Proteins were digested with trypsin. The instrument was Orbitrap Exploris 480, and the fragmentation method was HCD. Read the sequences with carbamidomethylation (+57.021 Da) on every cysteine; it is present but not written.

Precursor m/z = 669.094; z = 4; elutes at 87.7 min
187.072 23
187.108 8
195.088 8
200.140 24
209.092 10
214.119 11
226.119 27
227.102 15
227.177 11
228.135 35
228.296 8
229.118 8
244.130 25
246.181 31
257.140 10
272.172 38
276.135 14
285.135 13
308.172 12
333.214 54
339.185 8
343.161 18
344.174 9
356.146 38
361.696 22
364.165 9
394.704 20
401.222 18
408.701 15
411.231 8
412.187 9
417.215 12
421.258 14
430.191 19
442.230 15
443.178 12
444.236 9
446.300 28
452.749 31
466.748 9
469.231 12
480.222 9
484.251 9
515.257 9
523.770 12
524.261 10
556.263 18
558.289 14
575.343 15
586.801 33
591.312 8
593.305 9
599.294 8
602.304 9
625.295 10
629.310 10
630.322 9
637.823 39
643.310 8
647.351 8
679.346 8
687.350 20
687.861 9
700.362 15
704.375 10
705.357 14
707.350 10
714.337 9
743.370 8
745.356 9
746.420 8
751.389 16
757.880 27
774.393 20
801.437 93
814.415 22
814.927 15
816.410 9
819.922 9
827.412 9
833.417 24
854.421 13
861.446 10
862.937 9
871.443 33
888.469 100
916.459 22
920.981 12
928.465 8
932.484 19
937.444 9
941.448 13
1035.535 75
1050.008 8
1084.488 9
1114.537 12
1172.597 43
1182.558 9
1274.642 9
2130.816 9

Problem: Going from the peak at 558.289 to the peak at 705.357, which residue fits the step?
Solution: The gap comes to 147.068. The residue that fits is phenylalanine (F), residue mass 147.068.

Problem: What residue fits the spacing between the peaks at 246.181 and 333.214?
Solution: Gap of 87.033 observed, consistent with residue mass 87.032 for serine (S).

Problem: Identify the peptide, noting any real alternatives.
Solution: ADKDKFQVNLDVQHFSPEEISVK, probability 99%

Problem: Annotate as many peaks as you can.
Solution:
- y_2 +VK, 246.181
- y_3 +S, 333.214
- y_4 +I, 446.300
- y_5 +E, 575.343
- y_6 +E, 704.375
- y_7 +P, 801.437
- y_7++, 401.222
- y_8 +S, 888.469
- y_9 +F, 1035.535
- y_10 +H, 1172.597
- y_10++, 586.801
- y_12++ +VQ, 700.362
- y_13++ +D, 757.880
- y_14++ +L, 814.415
- y_15++ +N, 871.443
- y_16++ +V, 920.981
- b_2 +AD, 187.072
- b_4 +KD, 430.191
- b_5 +K, 558.289
- b_6 +F, 705.357
- b_7 +Q, 833.417
- b_7++, 417.215
- b_8 +V, 932.484
- b_8++, 466.748
- b_9++ +N, 523.770
- b_11 +LD, 1274.642
- b_11++, 637.823
- b_12++ +V, 687.350
- b_13++ +Q, 751.389
- b_14++ +H, 819.922
- b_18++, 1050.008
- b_19++ +E, 1114.537
- y_15-NH3++, 862.937
- b_4-H2O, 412.187
- b_6-H2O++, 344.174
- b_7-NH3++, 408.701
- b_9-NH3++, 515.257
- b_11-NH3++, 629.310
- b_16-NH3++, 928.465
- internal SV, 187.108
- internal QV-CO, 200.140
- internal PE-H2O, 209.092
- internal VN, 214.119
- internal PE, 227.102
- internal QV, 228.135
- internal LD, 229.118
- internal DK, 244.130
- internal HF-CO, 257.140
- internal FQ, 276.135
- internal HF, 285.135
- internal NLD, 343.161
- internal PEE, 356.146
- internal VNLD, 442.230
- internal SPEE, 443.178
- internal PEEI, 469.231
- internal DVQH, 480.222
- internal PEEIS, 556.263

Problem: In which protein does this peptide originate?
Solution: Heat shock protein 20.8 (Hsp20.8A, Q9GN07), residues 70 to 92.